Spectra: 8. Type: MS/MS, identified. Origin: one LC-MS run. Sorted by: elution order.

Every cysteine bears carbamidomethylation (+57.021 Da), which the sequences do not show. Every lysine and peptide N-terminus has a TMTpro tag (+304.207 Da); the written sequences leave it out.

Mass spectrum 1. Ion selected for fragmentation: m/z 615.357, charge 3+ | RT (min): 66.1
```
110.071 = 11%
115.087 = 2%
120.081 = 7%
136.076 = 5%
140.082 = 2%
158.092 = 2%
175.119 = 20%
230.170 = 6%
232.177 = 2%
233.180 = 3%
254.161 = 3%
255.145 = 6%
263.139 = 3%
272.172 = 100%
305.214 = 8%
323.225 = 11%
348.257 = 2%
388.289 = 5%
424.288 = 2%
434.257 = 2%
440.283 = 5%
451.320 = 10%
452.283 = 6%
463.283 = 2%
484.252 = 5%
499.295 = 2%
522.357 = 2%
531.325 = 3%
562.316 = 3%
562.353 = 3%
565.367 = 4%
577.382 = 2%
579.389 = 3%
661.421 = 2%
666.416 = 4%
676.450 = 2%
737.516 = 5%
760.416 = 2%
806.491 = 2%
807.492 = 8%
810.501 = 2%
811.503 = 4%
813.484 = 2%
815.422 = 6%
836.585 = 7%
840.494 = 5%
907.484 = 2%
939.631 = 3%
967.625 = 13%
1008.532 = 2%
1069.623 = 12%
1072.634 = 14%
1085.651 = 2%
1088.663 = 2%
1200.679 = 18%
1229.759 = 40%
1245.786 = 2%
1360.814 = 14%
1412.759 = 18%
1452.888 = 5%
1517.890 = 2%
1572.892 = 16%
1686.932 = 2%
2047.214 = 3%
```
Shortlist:
* FLTFKDPDPR	firm, 99%
Peak assignments:
- 120.081: immonium F
- 158.092: y1-NH3
- 175.119: y1
- 254.161: y2-H2O
- 255.145: y2-NH3
- 272.172: y2
- 305.214: tag ion
- 424.288: a1
- 452.283: b1
- 484.252: y4
- 565.367: b2
- 666.416: b3
- 760.416: KDPD internal
- 813.484: b4
- 1245.786: b5
- 1360.814: b6
- 1572.892: b8

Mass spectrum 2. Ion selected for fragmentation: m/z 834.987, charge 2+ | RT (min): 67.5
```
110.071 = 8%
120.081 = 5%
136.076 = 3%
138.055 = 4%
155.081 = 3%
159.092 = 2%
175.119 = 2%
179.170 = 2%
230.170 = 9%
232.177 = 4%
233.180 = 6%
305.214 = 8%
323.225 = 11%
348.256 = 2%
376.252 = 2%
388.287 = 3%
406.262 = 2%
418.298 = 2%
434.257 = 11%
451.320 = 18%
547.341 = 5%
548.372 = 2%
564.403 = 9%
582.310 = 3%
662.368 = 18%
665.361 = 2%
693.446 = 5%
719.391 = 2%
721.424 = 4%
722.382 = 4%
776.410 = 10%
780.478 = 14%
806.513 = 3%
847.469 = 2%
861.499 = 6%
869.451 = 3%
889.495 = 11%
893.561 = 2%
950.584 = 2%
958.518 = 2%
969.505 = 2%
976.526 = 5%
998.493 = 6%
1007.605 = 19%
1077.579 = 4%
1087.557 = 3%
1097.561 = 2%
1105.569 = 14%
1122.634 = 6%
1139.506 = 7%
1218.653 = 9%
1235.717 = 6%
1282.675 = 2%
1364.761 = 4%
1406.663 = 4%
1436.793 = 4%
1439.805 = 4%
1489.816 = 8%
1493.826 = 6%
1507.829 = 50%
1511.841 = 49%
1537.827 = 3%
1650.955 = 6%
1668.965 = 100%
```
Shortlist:
* ELDGGISELK	firm, 99%
Peak assignments:
- 305.214: tag ion
- 406.262: a1
- 434.257: b1
- 451.320: y1
- 547.341: b2
- 564.403: y2
- 662.368: b3
- 693.446: y3
- 719.391: b4
- 776.410: b5
- 780.478: y4
- 861.499: a6
- 889.495: b6
- 893.561: y5
- 950.584: y6
- 958.518: b7-H2O
- 976.526: b7
- 1007.605: y7
- 1077.579: a8
- 1087.557: b8-H2O
- 1105.569: b8
- 1122.634: y8
- 1218.653: b9
- 1235.717: y9
- 1668.965: prec

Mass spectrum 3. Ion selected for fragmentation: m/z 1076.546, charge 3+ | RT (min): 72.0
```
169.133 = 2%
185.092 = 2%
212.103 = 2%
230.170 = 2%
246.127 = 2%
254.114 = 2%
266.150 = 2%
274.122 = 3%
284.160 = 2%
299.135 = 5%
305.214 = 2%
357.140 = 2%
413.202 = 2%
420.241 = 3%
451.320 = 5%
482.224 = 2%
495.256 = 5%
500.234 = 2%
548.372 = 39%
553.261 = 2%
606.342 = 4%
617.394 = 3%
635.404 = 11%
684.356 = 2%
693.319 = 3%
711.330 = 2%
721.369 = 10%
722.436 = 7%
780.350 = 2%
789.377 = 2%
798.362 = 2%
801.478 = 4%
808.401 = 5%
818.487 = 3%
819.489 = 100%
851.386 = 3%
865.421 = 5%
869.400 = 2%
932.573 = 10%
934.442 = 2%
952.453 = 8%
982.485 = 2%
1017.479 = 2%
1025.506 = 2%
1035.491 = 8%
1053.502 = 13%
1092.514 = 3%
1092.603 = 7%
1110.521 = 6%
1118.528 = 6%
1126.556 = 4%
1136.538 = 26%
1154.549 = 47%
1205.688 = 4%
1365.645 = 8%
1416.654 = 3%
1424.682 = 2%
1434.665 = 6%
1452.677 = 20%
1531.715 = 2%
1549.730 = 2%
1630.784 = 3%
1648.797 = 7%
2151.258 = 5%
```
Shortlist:
* DSVDSGSTTPNSPVSESALCIPSSPK	firm, 99%
Peak assignments:
- 185.092: SP internal
- 212.103: PN internal
- 246.127: LC-CO internal
- 266.150: SPV-H2O internal
- 274.122: LC internal
- 284.160: SPV internal
- 299.135: PNS internal
- 305.214: tag ion
- 413.202: PVSE internal
- 420.241: b1
- 451.320: y1
- 495.256: PNSPV internal
- 500.234: PVSES internal
- 548.372: y2
- 606.342: b3
- 617.394: y3-H2O
- 635.404: y3
- 721.369: b4
- 722.436: y4
- 801.478: y5-H2O
- 808.401: b5
- 819.489: y5
- 865.421: b6
- 932.573: y6
- 934.442: b7-H2O
- 952.453: b7
- 1025.506: a8
- 1035.491: b8-H2O
- 1053.502: b8
- 1092.603: y7
- 1126.556: a9
- 1136.538: b9-H2O
- 1154.549: b9
- 1205.688: y8
- 1365.645: b11
- 1424.682: a12
- 1434.665: b12-H2O
- 1452.677: b12
- 1531.715: b13-H2O
- 1549.730: b13
- 1630.784: b14-H2O
- 1648.797: b14

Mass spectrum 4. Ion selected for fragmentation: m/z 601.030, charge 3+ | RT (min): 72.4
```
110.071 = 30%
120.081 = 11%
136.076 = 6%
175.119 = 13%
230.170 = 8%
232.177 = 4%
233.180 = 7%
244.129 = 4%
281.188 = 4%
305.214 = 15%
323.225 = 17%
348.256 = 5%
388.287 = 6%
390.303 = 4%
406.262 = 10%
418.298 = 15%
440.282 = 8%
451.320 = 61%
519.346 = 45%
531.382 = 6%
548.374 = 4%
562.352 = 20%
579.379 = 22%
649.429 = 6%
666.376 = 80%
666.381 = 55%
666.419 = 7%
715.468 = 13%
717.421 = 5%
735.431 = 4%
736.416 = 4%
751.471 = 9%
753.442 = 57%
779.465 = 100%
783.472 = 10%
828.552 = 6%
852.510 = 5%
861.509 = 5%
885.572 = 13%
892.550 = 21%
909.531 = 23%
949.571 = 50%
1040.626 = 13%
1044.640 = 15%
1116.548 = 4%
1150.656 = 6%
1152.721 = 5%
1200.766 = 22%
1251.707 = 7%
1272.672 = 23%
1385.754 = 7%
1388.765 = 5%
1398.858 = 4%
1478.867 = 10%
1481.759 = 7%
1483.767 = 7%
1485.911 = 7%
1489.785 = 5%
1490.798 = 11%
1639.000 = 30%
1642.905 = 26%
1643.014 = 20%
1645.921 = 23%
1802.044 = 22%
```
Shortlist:
* TIM[Oxidation]LLGVSSQK	firm, 99%
Peak assignments:
- 244.129: GVS internal
- 305.214: tag ion
- 406.262: b1
- 451.320: y1
- 519.346: b2
- 562.352: y2-NH3
- 579.379: y2
- 666.381: b3
- 715.468: b4-CH4SO
- 735.431: y4-H2O
- 736.416: y4-NH3
- 751.471: a4
- 753.442: y4
- 779.465: b4
- 828.552: b5-CH4SO
- 852.510: y5
- 885.572: b6-CH4SO
- 892.550: b5
- 909.531: y6
- 949.571: b6

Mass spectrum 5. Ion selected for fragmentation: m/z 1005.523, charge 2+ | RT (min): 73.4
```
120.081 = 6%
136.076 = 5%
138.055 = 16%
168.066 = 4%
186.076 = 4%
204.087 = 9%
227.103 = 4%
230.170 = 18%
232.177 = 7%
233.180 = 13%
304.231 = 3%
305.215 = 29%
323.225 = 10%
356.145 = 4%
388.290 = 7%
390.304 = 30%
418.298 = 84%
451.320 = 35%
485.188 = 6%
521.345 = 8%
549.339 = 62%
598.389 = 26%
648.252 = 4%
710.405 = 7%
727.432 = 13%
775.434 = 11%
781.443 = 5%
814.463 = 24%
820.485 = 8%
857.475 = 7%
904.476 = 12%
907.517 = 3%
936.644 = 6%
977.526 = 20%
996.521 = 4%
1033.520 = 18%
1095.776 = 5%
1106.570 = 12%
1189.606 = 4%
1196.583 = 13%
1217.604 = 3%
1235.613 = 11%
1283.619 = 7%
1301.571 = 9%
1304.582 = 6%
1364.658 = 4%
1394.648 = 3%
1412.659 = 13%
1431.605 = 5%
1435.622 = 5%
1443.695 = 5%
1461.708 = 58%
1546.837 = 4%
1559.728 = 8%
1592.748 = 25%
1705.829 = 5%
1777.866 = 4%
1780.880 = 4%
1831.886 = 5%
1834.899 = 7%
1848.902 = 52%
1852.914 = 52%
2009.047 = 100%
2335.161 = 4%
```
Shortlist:
* IMPEEEYSEFK	firm, 99%
Peak assignments:
- 120.081: immonium F
- 136.076: immonium Y
- 227.103: PE internal
- 305.215: tag ion
- 356.145: PEE internal
- 390.304: a1
- 418.298: b1
- 451.320: y1
- 485.188: PEEE internal
- 521.345: a2
- 549.339: b2
- 598.389: y2
- 648.252: PEEEY internal
- 710.405: y3-NH3
- 727.432: y3
- 775.434: b4
- 814.463: y4
- 904.476: b5
- 977.526: y5
- 996.521: prec-H2O++
- 1033.520: b6
- 1106.570: y6
- 1196.583: b7
- 1217.604: y7-H2O
- 1235.613: y7
- 1283.619: b8
- 1364.658: y8
- 1394.648: b9-H2O
- 1412.659: b9
- 1443.695: y9-H2O
- 1461.708: y9
- 1559.728: b10
- 1592.748: y10

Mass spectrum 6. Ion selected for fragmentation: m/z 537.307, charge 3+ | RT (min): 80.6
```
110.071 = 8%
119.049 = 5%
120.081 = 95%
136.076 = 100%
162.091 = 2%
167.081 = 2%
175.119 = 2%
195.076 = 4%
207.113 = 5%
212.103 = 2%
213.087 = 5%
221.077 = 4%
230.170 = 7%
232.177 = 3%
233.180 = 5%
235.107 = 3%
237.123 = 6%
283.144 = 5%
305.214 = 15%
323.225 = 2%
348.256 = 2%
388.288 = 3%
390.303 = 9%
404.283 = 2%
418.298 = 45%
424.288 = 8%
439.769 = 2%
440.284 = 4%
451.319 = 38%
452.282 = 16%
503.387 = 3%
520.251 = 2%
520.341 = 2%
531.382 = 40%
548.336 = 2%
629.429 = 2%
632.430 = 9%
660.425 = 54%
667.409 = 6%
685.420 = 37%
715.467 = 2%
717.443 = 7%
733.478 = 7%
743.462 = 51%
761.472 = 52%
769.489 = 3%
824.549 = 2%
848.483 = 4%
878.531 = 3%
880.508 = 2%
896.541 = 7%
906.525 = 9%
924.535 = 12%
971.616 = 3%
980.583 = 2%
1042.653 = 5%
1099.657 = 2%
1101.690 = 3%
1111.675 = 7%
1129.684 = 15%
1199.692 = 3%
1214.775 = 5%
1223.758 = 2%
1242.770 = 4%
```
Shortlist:
* KSFASLFSD	firm, 98%
Peak assignments:
- 120.081: immonium F
- 221.077: y2
- 305.214: tag ion
- 824.549: b2
- 971.616: b3
- 1042.653: b4
- 1101.690: a5
- 1111.675: b5-H2O
- 1129.684: b5
- 1214.775: a6
- 1242.770: b6

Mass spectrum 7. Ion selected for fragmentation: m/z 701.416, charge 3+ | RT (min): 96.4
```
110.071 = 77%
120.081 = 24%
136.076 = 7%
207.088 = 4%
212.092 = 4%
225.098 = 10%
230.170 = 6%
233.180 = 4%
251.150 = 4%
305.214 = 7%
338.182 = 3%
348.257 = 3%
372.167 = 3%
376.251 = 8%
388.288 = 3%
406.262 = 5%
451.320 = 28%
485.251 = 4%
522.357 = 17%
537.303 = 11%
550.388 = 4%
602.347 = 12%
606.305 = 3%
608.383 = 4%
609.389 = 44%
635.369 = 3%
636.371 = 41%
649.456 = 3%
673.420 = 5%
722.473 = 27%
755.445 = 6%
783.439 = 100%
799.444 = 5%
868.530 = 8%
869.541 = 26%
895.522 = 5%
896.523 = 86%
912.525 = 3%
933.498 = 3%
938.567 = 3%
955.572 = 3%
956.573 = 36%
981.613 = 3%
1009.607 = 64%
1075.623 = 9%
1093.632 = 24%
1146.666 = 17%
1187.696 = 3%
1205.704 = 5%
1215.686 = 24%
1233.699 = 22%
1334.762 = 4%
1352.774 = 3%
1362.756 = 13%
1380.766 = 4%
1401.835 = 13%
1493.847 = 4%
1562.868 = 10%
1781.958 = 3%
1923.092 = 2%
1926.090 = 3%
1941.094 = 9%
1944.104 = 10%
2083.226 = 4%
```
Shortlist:
* TMVFIIHSFLSAK	firm, 99%
Peak assignments:
- 110.071: immonium H
- 120.081: immonium F
- 207.088: HS-H2O internal
- 225.098: HS internal
- 251.150: IH internal
- 305.214: tag ion
- 338.182: IHS internal
- 372.167: HSF internal
- 406.262: b1
- 451.320: y1
- 485.251: IHSF internal
- 522.357: y2
- 537.303: b2
- 609.389: y3
- 636.371: b3
- 722.473: y4
- 755.445: a4
- 783.439: b4
- 868.530: a5
- 869.541: y5
- 896.523: b5
- 938.567: y6-H2O
- 956.573: y6
- 981.613: a6
- 1009.607: b6
- 1075.623: y7-H2O
- 1093.632: y7
- 1146.666: b7
- 1205.704: a8
- 1215.686: b8-H2O
- 1233.699: b8
- 1352.774: a9
- 1362.756: b9-H2O
- 1380.766: b9
- 1493.847: b10
- 1562.868: b11-H2O

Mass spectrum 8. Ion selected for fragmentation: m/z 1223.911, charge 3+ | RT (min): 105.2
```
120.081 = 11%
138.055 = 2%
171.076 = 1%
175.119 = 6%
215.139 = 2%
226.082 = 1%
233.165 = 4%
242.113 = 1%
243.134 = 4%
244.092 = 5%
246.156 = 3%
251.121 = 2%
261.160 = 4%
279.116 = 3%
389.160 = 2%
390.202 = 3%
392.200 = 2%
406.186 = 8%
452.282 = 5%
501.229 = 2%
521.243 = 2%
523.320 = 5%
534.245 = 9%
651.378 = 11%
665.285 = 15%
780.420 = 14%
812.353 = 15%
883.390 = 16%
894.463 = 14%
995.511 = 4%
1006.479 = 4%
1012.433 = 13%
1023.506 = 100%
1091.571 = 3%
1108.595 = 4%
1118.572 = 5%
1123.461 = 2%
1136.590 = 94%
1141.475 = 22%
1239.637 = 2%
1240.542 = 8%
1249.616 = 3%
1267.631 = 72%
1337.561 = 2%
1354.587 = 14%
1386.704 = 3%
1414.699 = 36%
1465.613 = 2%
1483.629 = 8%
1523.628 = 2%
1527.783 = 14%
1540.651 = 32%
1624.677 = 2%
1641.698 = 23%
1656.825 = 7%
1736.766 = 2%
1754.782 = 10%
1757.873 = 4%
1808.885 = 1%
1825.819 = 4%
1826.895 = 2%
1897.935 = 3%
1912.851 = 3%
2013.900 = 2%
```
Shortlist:
* FAQENELMFLETSALTGENVEEAFMQCAR	firm, 99%
Peak assignments:
- 120.081: immonium F
- 175.119: y1
- 215.139: LT internal
- 226.082: EN-H2O internal
- 233.165: FL-CO internal
- 243.134: EL internal
- 244.092: EN internal
- 246.156: y2
- 251.121: MF-CO internal
- 261.160: FL internal
- 279.116: MF internal
- 389.160: y3-NH3
- 390.202: FLE internal
- 392.200: LMF internal
- 406.186: y3
- 452.282: b1
- 521.243: ELMF internal
- 523.320: b2
- 534.245: y4
- 651.378: b3
- 665.285: y5
- 780.420: b4
- 812.353: y6
- 883.390: y7
- 894.463: b5
- 995.511: a6
- 1006.479: b6-NH3
- 1012.433: y8
- 1023.506: b6
- 1108.595: a7
- 1118.572: b7-H2O
- 1123.461: y9-H2O
- 1136.590: b7
- 1141.475: y9
- 1239.637: a8
- 1240.542: y10
- 1249.616: b8-H2O
- 1267.631: b8
- 1337.561: y11-NH3
- 1354.587: y11
- 1386.704: a9
- 1414.699: b9
- 1465.613: y12-H2O
- 1483.629: y12
- 1523.628: y13-NH3
- 1527.783: b10
- 1540.651: y13
- 1624.677: y14-NH3
- 1641.698: y14
- 1656.825: b11
- 1736.766: y15-H2O
- 1754.782: y15
- 1757.873: b12
- 1825.819: y16
- 1826.895: b13-H2O
- 1897.935: b14-H2O
- 1912.851: y17
- 2013.900: y18

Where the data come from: The specimen is from Rattus norvegicus. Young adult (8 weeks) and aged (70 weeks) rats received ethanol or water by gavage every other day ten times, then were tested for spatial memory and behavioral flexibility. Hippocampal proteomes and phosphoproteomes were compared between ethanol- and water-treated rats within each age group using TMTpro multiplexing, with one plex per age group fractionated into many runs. Recorded for this sample: material: hippocampus; time: aged (70 weeks old at start); tmt mix: ethanol gavage and water gavage rats; fraction: 19. Enzymatic digestion was performed using trypsin. Note that the instrument was Q Exactive HF.